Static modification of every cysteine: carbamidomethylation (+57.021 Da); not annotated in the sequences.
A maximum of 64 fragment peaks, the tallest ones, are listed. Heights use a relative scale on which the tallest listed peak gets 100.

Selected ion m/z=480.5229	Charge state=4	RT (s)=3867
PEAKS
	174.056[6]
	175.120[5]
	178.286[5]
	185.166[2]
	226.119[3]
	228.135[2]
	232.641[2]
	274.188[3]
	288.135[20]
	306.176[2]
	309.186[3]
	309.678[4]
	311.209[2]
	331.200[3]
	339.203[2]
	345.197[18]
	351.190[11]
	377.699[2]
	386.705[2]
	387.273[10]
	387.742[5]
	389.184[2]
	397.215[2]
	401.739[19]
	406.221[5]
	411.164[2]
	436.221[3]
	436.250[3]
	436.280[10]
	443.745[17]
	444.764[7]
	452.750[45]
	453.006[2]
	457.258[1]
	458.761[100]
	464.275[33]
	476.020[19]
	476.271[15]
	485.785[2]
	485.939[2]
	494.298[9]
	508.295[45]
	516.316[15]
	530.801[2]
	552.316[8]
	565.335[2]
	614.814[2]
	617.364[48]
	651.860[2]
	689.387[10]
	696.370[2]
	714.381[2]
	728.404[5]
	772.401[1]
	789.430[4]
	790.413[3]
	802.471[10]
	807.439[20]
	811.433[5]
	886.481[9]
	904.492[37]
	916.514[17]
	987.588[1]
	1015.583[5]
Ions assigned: 175.120 is y(1), 226.119 is int. PGA, 228.135 is int. LN, 232.641 is b(4)²⁺, 274.188 is y(2), 288.135 is int. PW[Trp->Kynurenin], 306.176 is b(9)³⁺, 309.186 is y(5)²⁺, 309.678 is b(6)²⁺, 339.203 is b(10)³⁺, 345.197 is b(7)²⁺, 351.190 is b(3), 387.273 is y(3), 389.184 is int. PW[Trp->Kynurenin]T, 401.739 is b(8)²⁺, 436.280 is a(4), 443.745 is y(7)-H2O²⁺, 452.750 is y(7)²⁺, 458.761 is b(9)²⁺, 464.275 is b(4), 476.020 is precursor-H2O⁴⁺, 476.271 is precursor-NH3⁴⁺, 508.295 is b(10)²⁺, 516.316 is y(4), 552.316 is int. PGALNV, 617.364 is y(5), 651.860 is b(12)²⁺, 689.387 is b(7), 728.404 is y(13)²⁺, 789.430 is y(6)-H2O, 790.413 is y(6)-NH3, 802.471 is b(8), 807.439 is y(6), 886.481 is y(7)-H2O, 904.492 is y(7), 916.514 is b(9), 987.588 is a(10), 1015.583 is b(10)
ID: RGHIPGALNVPW[Trp->Kynurenin]TELVR, 0.90
Chemical formula: C86H139N27O23 | Intensity explained: 88% | Bonds covered: 13 of 16 | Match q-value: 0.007 | Protein match: 3-mercaptopyruvate sulfurtransferase (sseA, P58388) | Residues: 193-209 | Taxon: Escherichia coli | Order not shown by the fragments: R1-H3, P5-G6

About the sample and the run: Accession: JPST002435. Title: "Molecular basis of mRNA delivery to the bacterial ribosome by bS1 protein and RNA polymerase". Source species: Escherichia coli. Recorded for this sample: fraction: peptide SEC fraction 10. The protease used was trypsin. Which instrument and fragmentation? Orbitrap Fusion Lumos and HCD.